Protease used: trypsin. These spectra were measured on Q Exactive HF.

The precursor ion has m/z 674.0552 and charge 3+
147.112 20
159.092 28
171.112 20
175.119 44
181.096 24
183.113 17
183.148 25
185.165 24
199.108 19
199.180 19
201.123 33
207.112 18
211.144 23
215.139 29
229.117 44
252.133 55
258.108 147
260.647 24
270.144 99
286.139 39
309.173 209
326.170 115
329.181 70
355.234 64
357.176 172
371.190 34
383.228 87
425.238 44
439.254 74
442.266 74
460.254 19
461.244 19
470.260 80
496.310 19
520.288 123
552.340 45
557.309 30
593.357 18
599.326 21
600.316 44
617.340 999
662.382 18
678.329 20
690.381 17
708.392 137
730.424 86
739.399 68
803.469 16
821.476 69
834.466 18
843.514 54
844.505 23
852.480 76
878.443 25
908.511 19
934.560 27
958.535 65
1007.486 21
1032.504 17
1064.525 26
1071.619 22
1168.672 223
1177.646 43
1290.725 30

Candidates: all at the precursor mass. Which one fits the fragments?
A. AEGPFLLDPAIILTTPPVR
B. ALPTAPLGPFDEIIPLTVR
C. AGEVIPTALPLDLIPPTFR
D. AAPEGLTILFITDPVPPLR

Candidate C, AGEVIPTALPLDLIPPTFR. b and y ion matches: 2 for A, 2 for B, 17 for C and 1 for D.

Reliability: 99%
Interpreted peaks:
- y1, 175.12
- y4, 520.29
- y4^2+, 260.65
- y5, 617.34
- y5^2+, 309.17
- y6, 730.42
- y7, 843.51
- y8, 958.54
- y9, 1071.62
- y10, 1168.67
- b3, 258.11
- b4, 357.18
- b5, 470.26
- b8, 739.40
- b9, 852.48
- b12, 1177.65
- b13, 1290.73
- y4-NH3^2+, 252.13
- y5-H2O, 599.33
- y5-NH3, 600.32
- b9-H2O, 834.47
- a4, 329.18
- a5, 442.27
- PT-CO internal, 171.11
- PT-H2O internal, 181.10
- IP-CO internal, 183.15
- PT internal, 199.11
- EV-CO internal, 201.12
- IP internal, 211.14
- EV internal, 229.12
- PTA internal, 270.14
- GEV internal, 286.14
- PLD internal, 326.17
- IPTA internal, 383.23
- EVIP internal, 439.25
- PLDLI internal, 552.34